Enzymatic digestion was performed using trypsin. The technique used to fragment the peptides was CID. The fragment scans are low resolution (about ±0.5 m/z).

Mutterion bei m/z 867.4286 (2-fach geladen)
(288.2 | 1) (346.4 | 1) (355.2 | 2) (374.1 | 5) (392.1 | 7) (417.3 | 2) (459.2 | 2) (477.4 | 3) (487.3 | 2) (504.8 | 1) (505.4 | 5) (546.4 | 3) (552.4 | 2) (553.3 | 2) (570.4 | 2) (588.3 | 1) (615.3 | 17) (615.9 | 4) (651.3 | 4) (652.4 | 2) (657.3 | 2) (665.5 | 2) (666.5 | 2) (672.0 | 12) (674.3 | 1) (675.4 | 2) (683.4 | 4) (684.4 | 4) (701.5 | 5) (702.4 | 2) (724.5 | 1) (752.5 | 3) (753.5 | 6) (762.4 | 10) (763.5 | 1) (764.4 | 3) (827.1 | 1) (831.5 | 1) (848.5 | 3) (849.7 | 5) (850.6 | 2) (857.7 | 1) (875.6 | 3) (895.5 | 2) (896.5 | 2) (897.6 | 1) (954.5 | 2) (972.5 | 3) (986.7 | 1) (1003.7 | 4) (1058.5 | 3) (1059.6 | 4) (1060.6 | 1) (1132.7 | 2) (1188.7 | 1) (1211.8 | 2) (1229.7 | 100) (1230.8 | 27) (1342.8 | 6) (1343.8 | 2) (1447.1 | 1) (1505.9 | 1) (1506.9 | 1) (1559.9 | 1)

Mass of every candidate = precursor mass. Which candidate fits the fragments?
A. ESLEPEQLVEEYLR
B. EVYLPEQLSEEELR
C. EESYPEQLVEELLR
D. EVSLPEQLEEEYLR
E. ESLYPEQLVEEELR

It is B, EVYLPEQLSEEELR. Matched b and y ions by option: 5 for A, 21 for B, 4 for C, 6 for D and 9 for E.

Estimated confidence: 99%
Identified fragments:
374.1 b(3)-18
392.1 b(3)
417.3 y(3)
477.4 a(4)
505.4 b(4)
546.4 y(4)
615.3 y(10)^2+
672.0 y(11)^2+
675.4 y(5)
753.5 y(12)^2+
762.4 y(6)
763.5 y(6) isotope
875.6 y(7)
972.5 b(8)
1003.7 y(8)
1059.6 b(9)
1060.6 b(9) isotope
1132.7 y(9)
1211.8 y(10)-18
1229.7 y(10)
1230.8 y(10) isotope
1342.8 y(11)
1343.8 y(11) isotope
1559.9 b(13)